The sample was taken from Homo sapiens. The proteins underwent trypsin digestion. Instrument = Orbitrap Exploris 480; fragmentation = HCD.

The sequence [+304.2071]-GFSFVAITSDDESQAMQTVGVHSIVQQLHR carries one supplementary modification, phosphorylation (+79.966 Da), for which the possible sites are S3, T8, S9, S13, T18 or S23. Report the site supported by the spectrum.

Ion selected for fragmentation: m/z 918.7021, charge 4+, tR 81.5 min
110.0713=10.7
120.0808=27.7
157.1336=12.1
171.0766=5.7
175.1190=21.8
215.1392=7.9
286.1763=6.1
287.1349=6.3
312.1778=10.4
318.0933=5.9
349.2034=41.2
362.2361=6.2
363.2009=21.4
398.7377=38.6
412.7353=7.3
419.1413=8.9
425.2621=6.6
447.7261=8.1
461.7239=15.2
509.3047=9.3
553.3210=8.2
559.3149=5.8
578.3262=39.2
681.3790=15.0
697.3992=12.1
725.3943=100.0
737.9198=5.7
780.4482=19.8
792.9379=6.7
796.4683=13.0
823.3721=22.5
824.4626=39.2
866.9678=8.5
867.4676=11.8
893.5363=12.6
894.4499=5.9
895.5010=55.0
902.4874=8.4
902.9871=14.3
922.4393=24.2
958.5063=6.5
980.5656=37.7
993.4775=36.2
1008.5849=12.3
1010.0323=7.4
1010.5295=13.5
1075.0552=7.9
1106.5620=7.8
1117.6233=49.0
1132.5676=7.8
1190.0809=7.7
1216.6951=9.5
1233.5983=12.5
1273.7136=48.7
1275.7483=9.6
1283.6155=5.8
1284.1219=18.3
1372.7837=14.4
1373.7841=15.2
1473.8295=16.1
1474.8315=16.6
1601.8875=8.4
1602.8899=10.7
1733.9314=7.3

The modification is on S3: [+304.2071]-GFS[+79.9663]FVAITSDDESQAMQTVGVHSIVQQLHR. With the modification on S3 there is a fit to b4 at 823.3721, b5 at 922.4393 and b6 at 993.4775; with it on T8 there is not. Looking at b4 at 823.3721, b5 at 922.4393 and b6 at 993.4775, the match is with S3, not with S9. S3 fits b4 at 823.3721, b5 at 922.4393 and b6 at 993.4775; the alternative, S13, fails to.

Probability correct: 0.99
Assignments: H immonium at 110.0713, F immonium at 120.0808, y1 at 175.1190, IT internal at 215.1392, AIT internal at 286.1763, SQA internal at 287.1349, y2 at 312.1778, SDD internal at 318.0933, b1 at 362.2361, TSDD internal at 419.1413, y3 at 425.2621, b2 at 509.3047, y4 at 553.3210, y9++ at 559.3149, b3-H3PO4 at 578.3262, y5 at 681.3790, b4-H3PO4 at 725.3943, y6 at 780.4482, y14-NH3++ at 792.9379, b4 at 823.3721, b5-H3PO4 at 824.4626, y15++ at 866.9678, y15++ isotope at 867.4676, y7 at 893.5363, a5 at 894.4499, b6-H3PO4 at 895.5010, y16++ at 902.4874, y16++ isotope at 902.9871, b5 at 922.4393, y8 at 980.5656, b6 at 993.4775, b7-H3PO4 at 1008.5849, y18++ at 1010.0323, y18++ isotope at 1010.5295, b7 at 1106.5620, y9 at 1117.6233, y10 at 1216.6951, y11 at 1273.7136, y23++ at 1283.6155, y12 at 1372.7837, y12 isotope at 1373.7841, y13 at 1473.8295, y13 isotope at 1474.8315, y14 at 1601.8875, y14 isotope at 1602.8899